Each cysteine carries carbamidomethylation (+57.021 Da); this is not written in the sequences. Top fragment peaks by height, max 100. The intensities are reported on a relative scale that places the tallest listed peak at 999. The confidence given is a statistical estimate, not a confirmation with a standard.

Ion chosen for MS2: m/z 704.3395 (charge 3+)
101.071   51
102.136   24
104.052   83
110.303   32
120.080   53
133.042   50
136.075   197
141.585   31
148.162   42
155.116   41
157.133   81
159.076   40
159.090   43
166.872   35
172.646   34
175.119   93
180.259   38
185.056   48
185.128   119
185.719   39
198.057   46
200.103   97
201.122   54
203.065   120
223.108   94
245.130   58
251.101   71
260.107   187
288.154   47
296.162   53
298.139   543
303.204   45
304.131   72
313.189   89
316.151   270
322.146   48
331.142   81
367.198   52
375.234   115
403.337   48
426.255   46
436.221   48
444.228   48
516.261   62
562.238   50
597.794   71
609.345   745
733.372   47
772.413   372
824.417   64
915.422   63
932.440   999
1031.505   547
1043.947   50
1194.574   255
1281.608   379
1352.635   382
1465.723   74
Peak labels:
175.119,y1 +R
375.234,y3 +SL
609.345,y5 +PH
772.413,y6 +Y
932.440,y7 +C
1031.505,y8 +V
516.261,y8^2+
1194.574,y9 +Y
597.794,y9^2+
1281.608,y10 +S
1352.635,y11 +A
1465.723,y12 +L
733.372,y12^2+
203.065,b2 +DS
316.151,b3 +L
915.422,y7-NH3
185.056,b2-H2O
298.139,b3-H2O
288.154,a3
157.133,int AL-CO
159.076,int AS
185.128,int AL
200.103,int QA
201.122,int SL
223.108,int SY-CO
245.130,int LM
251.101,int SY
260.107,int MQ
313.189,int QAL
331.142,int MQA
444.228,int LMQA
101.071,immonium Q
104.052,immonium M
133.042,immonium C(cam)
136.075,immonium Y
Candidate: DSLMQALASYVCYPHSLR 0.99
Calculated monoisotopic mass: 2109.9976 Da
Error: -0.4 ppm
Intensity explained: 86%
Bond coverage: 12 of 17
Precursor neutral mass: 2109.997 Da
Residues whose order the peaks leave open: D1-S2, M4-A6, P14-H15, S16-L17

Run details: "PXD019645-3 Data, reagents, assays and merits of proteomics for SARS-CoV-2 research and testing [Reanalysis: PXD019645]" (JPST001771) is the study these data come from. Experimental condition: material: cells. Protein cleavage by trypsin. The instrument in this experiment was Orbitrap Fusion Lumos.